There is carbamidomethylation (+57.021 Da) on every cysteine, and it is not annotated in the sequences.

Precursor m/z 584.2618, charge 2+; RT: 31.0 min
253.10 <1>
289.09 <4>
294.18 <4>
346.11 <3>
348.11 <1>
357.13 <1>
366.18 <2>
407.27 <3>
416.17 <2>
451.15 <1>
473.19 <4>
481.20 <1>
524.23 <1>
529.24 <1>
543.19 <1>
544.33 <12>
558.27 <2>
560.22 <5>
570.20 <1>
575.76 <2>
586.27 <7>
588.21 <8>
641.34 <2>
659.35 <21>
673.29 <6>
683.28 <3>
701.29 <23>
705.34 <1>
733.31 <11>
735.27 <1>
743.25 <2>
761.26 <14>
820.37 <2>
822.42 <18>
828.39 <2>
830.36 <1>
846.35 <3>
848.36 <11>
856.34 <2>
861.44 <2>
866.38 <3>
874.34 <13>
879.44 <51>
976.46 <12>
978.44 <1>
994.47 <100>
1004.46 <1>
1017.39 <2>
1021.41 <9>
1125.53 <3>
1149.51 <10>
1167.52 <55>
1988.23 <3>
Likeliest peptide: (ac)-MDGYDHLFK
P(correct): 99%
Elemental formula: C53H74N12O16S; Share of listed intensity explained: 73%; Cleavages seen: 8 of 8; Neutral mass: 1166.509 Da; Residues whose order the peaks leave open: none
Assigned peaks:
- y8, 994.47
- precursor, 1167.52
- y7, 879.44
- y5, 659.35
- y6, 822.42
- b6, 761.26
- b7, 874.34
- y4, 544.33
- y8-H2O, 976.46
- b8, 1021.41
- b2, 289.09
- y2, 294.18
- b3, 346.11
- y3, 407.27
- a7, 846.35
- y5-H2O, 641.34
- DHL internal, 366.18
- y7-H2O, 861.44
- b6-H2O, 743.25
- b7-H2O, 856.34
- YDHL internal, 529.24
- DGYD internal, 451.15

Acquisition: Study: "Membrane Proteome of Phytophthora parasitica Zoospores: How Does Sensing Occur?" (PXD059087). Sampled organism(s): Phytophthora nicotianae. Sample details: material: zoospore flagella membrane fraction; time: zoospore stage; medium: V8 liquid medium, then 2% water agar for 7 days, zoospores released in water; extract: membrane-enriched (Mem-PER), SDS-PAGE gel band in-gel tryptic digest. Digestion protease: trypsin. Spectra were acquired on timsTOF Pro.